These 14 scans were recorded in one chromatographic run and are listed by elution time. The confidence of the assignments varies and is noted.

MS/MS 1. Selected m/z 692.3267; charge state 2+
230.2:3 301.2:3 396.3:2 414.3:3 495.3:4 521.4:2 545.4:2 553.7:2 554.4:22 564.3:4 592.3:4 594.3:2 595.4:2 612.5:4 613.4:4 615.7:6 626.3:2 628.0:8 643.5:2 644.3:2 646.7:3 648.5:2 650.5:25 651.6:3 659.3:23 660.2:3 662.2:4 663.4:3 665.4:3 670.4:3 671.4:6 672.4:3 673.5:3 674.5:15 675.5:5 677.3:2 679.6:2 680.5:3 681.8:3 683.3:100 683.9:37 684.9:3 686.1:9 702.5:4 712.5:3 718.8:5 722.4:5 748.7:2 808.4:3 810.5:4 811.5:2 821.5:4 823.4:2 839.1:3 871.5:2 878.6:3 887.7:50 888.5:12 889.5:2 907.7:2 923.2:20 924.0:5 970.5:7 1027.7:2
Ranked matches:
- EFHM[+15.9949]VQVSSSSK as its M+2 isotope 99%
Identified fragments: b3-H2O = 396.3 | b3 = 414.3 | y5 = 495.3 | y6 = 594.3 | parent-NH3²⁺ = 683.3 | y7 = 722.4 | y8 = 821.5 | b7 = 887.7 | b7 isotope = 888.5

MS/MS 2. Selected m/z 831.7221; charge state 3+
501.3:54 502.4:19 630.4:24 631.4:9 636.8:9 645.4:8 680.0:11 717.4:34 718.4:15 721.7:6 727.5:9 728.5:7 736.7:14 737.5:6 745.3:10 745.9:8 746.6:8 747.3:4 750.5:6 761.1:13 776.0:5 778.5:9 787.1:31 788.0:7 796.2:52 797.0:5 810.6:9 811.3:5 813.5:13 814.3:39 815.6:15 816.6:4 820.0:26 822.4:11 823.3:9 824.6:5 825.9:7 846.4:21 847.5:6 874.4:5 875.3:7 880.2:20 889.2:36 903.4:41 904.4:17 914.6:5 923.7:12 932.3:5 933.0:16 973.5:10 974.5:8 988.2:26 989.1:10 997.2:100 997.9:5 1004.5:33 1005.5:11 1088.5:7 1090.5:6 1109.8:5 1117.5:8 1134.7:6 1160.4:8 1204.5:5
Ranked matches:
- IISSHGC[+47.9847]KVDNSSLTGESEPQTR 75%
- other 25%
Identified fragments: y4 = 501.3 | y4 isotope = 502.4 | y5 = 630.4 | y5 isotope = 631.4 | b12²⁺ = 645.4 | b13-H2O²⁺ = 680.0 | y6 = 717.4 | y6 isotope = 718.4 | y20³⁺ = 727.5 | b14²⁺ = 745.3 | y14²⁺ = 761.1 | b15²⁺ = 796.2 | y15²⁺ = 810.6 | b16-H2O²⁺ = 815.6 | b16²⁺ = 824.6 | y7 = 846.4 | y7 isotope = 847.5 | b8 = 874.4 | b17²⁺ = 889.2 | y8 = 903.4 | y8 isotope = 904.4 | b18²⁺ = 932.3 | b9 = 973.5 | b9 isotope = 974.5 | b19²⁺ = 997.2 | y9 = 1004.5 | y9 isotope = 1005.5 | b10 = 1088.5 | y20²⁺ = 1090.5 | y10 = 1117.5 | y11 = 1204.5

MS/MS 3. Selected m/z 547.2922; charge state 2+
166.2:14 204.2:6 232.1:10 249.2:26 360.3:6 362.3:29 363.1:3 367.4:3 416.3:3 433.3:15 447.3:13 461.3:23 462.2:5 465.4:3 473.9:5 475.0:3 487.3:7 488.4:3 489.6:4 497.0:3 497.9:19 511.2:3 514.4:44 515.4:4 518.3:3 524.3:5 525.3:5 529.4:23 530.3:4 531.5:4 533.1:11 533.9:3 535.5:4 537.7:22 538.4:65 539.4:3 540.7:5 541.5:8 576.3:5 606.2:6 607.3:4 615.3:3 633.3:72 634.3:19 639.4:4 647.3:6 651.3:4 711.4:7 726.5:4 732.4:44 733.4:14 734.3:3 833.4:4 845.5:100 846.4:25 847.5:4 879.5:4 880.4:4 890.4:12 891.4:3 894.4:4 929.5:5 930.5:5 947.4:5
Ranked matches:
- VM[+15.9949]LVGESGVGK as its M+2 isotope 99%
Identified fragments: y2 = 204.2 | y5 = 447.3 | y6 = 576.3 | y7-H2O = 615.3 | y7 = 633.3 | y7 isotope = 634.3 | y8 = 732.4 | y8 isotope = 733.4 | y9 = 845.5 | y9 isotope = 846.4

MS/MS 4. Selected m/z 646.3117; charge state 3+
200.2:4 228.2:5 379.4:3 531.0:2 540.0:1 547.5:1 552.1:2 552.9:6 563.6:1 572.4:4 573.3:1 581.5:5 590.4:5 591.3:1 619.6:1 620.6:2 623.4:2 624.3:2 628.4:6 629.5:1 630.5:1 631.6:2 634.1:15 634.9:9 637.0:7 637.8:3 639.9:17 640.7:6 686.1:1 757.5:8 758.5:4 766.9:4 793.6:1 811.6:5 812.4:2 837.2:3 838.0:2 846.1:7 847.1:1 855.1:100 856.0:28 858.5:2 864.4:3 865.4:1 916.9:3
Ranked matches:
- NISSEHSM[+15.9949]SSTPLTIGEK as its M+3 isotope 99%
Identified fragments: a2 = 200.2 | b2 = 228.2 | y7²⁺ = 379.4 | y11²⁺ = 590.4 | y12²⁺ = 634.1 | y7 = 757.5 | y7 isotope = 758.5 | y14²⁺ = 766.9

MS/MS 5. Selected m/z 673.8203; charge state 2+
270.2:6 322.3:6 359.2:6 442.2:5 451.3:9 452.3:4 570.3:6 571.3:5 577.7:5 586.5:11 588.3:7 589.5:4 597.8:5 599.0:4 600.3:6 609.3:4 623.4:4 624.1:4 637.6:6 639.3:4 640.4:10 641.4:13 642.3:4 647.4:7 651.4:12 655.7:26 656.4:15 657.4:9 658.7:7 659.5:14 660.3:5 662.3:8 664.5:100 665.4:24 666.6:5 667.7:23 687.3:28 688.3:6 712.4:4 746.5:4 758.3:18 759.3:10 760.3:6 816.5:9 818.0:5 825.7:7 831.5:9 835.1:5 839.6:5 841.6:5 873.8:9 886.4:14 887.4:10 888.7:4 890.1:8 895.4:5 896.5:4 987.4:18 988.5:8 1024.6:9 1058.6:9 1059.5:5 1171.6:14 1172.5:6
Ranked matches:
- SSIATQASM[+15.9949]EFR as its M+3 isotope 85%
- other 15%
Identified fragments: b3-H2O = 270.2 | y2 = 322.3 | b4 = 359.2 | b5-H2O = 442.2 | y3 = 451.3 | b6-H2O = 570.3 | b6 = 588.3 | b7-H2O = 641.4 | b7 = 659.5 | b7 isotope = 660.3 | b8 = 746.5

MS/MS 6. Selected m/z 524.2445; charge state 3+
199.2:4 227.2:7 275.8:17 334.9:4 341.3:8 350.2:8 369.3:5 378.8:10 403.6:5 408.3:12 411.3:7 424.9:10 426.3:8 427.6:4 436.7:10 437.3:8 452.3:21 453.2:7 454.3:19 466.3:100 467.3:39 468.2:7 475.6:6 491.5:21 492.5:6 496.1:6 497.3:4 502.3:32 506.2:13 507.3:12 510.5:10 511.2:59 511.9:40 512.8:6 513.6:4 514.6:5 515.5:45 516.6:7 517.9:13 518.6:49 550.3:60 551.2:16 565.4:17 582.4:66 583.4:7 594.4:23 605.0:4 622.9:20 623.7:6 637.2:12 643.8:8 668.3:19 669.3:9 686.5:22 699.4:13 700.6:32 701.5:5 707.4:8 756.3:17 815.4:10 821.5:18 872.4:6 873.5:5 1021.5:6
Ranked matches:
- RGLPDEFGM[+15.9949]PYDR as its M+2 isotope 95%
Identified fragments: y3²⁺ = 227.2 | y4²⁺ = 275.8 | b6²⁺ = 334.9 | b7²⁺ = 408.3 | b8²⁺ = 436.7 | b9²⁺ = 510.5 | y8²⁺ = 515.5 | parent-H2O³⁺ = 517.9 | y4 = 550.3 | y4 isotope = 551.2 | b6 = 668.3 | b6 isotope = 669.3 | b7 = 815.4 | b8 = 872.4

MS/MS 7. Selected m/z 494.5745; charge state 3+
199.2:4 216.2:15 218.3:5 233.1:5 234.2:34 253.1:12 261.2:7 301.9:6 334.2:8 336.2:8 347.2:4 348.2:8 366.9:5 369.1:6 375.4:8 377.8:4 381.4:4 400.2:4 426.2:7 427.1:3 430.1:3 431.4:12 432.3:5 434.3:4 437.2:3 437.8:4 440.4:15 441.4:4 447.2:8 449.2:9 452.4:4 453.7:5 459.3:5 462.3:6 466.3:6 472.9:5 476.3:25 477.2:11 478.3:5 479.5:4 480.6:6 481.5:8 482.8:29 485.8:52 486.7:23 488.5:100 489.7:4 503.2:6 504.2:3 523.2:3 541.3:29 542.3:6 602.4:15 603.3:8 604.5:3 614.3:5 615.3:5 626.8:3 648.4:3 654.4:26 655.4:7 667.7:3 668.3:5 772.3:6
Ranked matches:
- QHSYDTFVDLQK as its M+1 isotope 95%
Identified fragments: b7-H2O²⁺ = 431.4 | b7²⁺ = 440.4 | parent-H2O³⁺ = 488.5 | y4 = 503.2 | y5 = 602.4

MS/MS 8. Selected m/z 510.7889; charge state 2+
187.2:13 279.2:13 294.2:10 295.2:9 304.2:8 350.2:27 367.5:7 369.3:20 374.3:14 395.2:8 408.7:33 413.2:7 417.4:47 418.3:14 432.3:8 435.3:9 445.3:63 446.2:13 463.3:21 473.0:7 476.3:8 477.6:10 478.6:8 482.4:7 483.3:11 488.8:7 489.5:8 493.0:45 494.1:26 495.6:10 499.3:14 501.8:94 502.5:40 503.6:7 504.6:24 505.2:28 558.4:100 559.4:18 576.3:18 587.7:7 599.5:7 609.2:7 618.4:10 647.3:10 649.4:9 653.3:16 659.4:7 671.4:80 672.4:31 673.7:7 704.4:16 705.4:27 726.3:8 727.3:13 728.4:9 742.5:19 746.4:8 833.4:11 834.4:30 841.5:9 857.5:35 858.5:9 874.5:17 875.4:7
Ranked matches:
- YN[+0.9840]ALLAVQK 99%
Identified fragments: b2 = 279.2 | b3 = 350.2 | y3 = 374.3 | y4 = 445.3 | b4 = 463.3 | parent-H2O²⁺ = 501.8 | y5 = 558.4 | y5 isotope = 559.4 | b5 = 576.3 | b6 = 647.3 | y6 = 671.4 | y6 isotope = 672.4 | y7 = 742.5 | b7 = 746.4 | y8 = 857.5 | y8 isotope = 858.5 | b8 = 874.5 | b8 isotope = 875.4

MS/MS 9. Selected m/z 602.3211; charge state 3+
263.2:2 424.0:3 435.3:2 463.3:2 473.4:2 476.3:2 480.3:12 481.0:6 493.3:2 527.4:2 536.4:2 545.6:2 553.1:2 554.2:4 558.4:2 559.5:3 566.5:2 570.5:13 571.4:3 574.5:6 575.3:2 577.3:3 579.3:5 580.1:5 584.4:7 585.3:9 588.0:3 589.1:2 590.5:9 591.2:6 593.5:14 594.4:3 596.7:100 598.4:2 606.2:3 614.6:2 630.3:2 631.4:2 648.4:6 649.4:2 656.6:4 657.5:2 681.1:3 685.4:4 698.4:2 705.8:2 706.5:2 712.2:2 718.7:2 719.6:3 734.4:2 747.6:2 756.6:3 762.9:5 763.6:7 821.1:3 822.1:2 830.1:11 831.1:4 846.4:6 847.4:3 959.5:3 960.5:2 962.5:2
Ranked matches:
- M[+15.9949]LNVTAPTPQQLQAFK as its M+2 isotope 55%
- other 45%
Identified fragments: y4-NH3 = 476.3 | y8²⁺ = 480.3 | y10-H2O²⁺ = 570.5 | y10²⁺ = 579.3 | b11-H2O²⁺ = 590.5 | y8 = 959.5 | y8 isotope = 960.5

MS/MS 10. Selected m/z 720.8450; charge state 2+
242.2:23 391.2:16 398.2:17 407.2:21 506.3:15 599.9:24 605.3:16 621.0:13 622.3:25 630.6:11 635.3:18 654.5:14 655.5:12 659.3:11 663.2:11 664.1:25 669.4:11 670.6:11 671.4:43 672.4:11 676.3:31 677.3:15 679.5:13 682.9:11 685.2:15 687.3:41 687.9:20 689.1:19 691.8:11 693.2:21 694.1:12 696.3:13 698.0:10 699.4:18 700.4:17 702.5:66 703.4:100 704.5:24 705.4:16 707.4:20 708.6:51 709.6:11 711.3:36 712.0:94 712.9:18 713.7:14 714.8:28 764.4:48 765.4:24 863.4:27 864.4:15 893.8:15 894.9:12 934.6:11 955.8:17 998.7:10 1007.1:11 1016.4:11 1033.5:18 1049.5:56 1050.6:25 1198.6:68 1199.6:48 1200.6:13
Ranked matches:
- LQM[+15.9949]WVEEVMEK as its M+3 isotope 90%
Identified fragments: b2 = 242.2 | y3 = 407.2 | y4 = 506.3 | y5 = 635.3 | parent-NH3²⁺ = 711.3 | y6 = 764.4 | y6 isotope = 765.4 | y7 = 863.4 | y7 isotope = 864.4 | y8 = 1049.5 | y8 isotope = 1050.6

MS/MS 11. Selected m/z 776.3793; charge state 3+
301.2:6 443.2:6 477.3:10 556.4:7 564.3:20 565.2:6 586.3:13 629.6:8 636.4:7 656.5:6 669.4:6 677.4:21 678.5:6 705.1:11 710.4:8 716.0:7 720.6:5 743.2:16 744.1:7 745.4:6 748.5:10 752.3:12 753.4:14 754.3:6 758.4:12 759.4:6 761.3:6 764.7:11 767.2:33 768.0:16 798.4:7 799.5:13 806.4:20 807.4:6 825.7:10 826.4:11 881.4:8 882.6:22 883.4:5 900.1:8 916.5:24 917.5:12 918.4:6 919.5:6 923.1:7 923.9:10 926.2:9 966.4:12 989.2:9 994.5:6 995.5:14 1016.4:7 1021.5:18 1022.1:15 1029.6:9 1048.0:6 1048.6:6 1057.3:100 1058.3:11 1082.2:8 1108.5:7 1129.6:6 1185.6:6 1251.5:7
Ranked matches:
- DVAGDASESALLKC[+47.9847]IELSSGSVK 90%
Identified fragments: y5 = 477.3 | b12-H2O²⁺ = 556.4 | y6 = 564.3 | b13²⁺ = 629.6 | y7 = 677.4 | y7 isotope = 678.5 | b14²⁺ or y21³⁺ = 705.1 | b8 = 745.4 | y14²⁺ = 748.5 | b15²⁺ = 761.3 | y8 = 806.4 | y8 isotope = 807.4 | b16²⁺ = 825.7 | b17²⁺ = 882.6 | y17²⁺ = 900.1 | b18²⁺ = 926.2 | b20-H2O²⁺ = 989.2 | b11 = 1016.4 | y20²⁺ = 1021.5 | y21²⁺ = 1057.3 | b22-H2O²⁺ = 1082.2 | b12 = 1129.6

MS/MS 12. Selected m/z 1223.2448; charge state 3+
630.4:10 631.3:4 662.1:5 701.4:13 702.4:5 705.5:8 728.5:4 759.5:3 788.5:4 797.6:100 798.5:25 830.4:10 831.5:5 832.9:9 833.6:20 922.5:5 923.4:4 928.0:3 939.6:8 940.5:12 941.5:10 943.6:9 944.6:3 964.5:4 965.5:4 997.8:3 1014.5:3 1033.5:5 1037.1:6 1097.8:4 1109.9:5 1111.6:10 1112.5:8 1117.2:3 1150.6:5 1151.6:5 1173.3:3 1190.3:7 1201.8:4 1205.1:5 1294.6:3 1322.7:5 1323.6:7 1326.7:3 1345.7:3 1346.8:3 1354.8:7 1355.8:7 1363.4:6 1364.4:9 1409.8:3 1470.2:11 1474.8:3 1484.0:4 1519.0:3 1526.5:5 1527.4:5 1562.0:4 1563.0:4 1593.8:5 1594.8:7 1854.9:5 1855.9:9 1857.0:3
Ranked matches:
- GFPELALGTQDAGSEGAADDVAPSSPNPALEAPTQER as its M+2 isotope 50%
- GFPELALGTQ[+0.9840]DAGSEGAADDVAPSSPNPALEAPTQER as its M+1 isotope 30%
- GFPELALGTQDAGSEGAADDVAPSSPN[+0.9840]PALEAPTQER as its M+1 isotope 10%
Identified fragments (first sequence): y5 = 630.4 | y5 isotope = 631.3 | y6 = 701.4 | y6 isotope = 702.4 | y13²⁺ = 705.5 | b7 = 728.5 | y15²⁺ = 797.6 | y7 = 830.4 | y7 isotope = 831.5 | y16²⁺ = 832.9 | y8 = 943.6 | y8 isotope = 944.6 | b22²⁺ = 1037.1 | y10 = 1111.6 | y24²⁺ = 1205.1 | y12 = 1322.7 | b32²⁺ = 1519.0 | y15 = 1593.8 | y15 isotope = 1594.8

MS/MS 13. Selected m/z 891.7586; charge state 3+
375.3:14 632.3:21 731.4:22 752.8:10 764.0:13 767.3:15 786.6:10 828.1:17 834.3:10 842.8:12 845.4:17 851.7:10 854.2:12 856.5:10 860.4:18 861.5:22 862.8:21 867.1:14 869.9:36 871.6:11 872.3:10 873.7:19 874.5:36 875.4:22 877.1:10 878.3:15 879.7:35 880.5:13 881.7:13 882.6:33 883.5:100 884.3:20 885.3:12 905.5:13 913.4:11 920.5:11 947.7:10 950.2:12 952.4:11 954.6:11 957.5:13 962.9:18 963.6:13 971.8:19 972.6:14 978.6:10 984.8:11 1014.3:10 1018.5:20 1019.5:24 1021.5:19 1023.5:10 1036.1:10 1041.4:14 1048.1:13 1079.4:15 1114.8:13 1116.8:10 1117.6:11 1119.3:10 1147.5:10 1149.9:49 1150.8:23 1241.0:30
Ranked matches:
- YGISNLDAAIEGASDDM[+15.9949]TVVDAASLR as its M+3 isotope 90%
Identified fragments: y3 = 375.3 | y6 = 632.3 | y7 = 731.4 | b8 = 834.3 | y17-H2O²⁺ = 874.5 | y17²⁺ = 883.5 | b9 = 905.5 | y19²⁺ = 954.6 | b10 = 1018.5 | b11 = 1147.5

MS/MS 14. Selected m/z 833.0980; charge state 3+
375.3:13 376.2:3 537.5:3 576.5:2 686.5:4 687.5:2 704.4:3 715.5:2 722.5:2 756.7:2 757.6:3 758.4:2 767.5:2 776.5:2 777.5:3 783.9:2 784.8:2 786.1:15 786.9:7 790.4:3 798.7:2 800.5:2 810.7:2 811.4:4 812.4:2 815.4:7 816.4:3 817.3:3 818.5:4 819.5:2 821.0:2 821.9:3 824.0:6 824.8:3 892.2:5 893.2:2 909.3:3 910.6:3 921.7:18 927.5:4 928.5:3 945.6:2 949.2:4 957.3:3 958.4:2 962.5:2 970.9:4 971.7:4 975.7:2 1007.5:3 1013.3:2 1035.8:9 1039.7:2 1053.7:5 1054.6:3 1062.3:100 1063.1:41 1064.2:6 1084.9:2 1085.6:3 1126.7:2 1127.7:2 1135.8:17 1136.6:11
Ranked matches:
- NLFPENLVQAC[+47.9847]FQQIQTVTKK 85%
- other 15%
Identified fragments: b3 = 375.3 | y5 = 576.5 | y6 = 704.4 | b6 = 715.5 | y13²⁺ = 786.1 | y15²⁺ = 892.2 | y16²⁺ = 949.2 | y18²⁺ = 1062.3 | y19²⁺ = 1135.8

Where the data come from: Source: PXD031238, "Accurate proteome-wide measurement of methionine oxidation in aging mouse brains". Organism(s): Mus musculus. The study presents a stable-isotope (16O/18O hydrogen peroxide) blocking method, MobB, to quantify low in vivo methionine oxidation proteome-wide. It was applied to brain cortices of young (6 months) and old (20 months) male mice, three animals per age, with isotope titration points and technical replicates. Cortex lysed in SDS/TEAB, oxidized with 18O or 16O H2O2, reduced, alkylated, S-trap trypsin digest; light/heavy titration mixes, high-pH C18 spin fractionation; nanoLC C18 on Orbitrap Fusion Lumos, DDA with ion-trap CID MS2. Experimental condition: strain: C57BL/6; material: brain cortex. Proteins were subjected to digestion with trypsin. Setup: Orbitrap Fusion Lumos, CID. Fragments were measured at unit resolution, so match them within 0.5 m/z.